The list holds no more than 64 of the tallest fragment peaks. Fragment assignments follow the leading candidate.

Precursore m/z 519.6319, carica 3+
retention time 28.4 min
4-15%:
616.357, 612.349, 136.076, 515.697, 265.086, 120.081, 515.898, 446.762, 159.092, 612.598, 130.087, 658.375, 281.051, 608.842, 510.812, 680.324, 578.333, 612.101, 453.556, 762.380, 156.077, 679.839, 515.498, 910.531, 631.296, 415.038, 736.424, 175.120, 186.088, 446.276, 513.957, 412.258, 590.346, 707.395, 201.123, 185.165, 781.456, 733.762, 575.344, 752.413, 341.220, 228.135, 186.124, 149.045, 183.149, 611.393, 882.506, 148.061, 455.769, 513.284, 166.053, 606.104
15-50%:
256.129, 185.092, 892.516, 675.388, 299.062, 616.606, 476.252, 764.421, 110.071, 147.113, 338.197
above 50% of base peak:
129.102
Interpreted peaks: y1 at 166.053, y5 at 578.333, y6 at 675.388, y6^2+ at 338.197, y11^2+ at 608.842, y12^2+ at 658.375, b3 at 341.220, b4 at 412.258, b8 at 882.506, y6-CH4SO at 611.393, p-NH3^3+ at 513.957
Peptide candidates:
* [+42.0106]-AKVAKDLNPGVKKM[+15.9949] (prob. 0.90)
Molecular formula: C68H121N19O20S
Precursor error: -1.1 ppm
Matched intensity: 14%
Cleavages seen: 6 of 13
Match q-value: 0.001
Source protein: LIM and cysteine-rich domains protein 1 (LMCD1, Q9NZU5)
Location: 2-15
Order not fixed by the main ion series: A1-K2, K5-N8, G10-K13

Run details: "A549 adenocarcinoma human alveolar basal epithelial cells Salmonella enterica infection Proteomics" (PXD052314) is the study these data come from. The study covers Escherichia coli and Homo sapiens. Conditions of this sample: strain: A549; material: cells. The peptides were measured without protease digestion. Measured on Orbitrap Exploris 480 (HCD).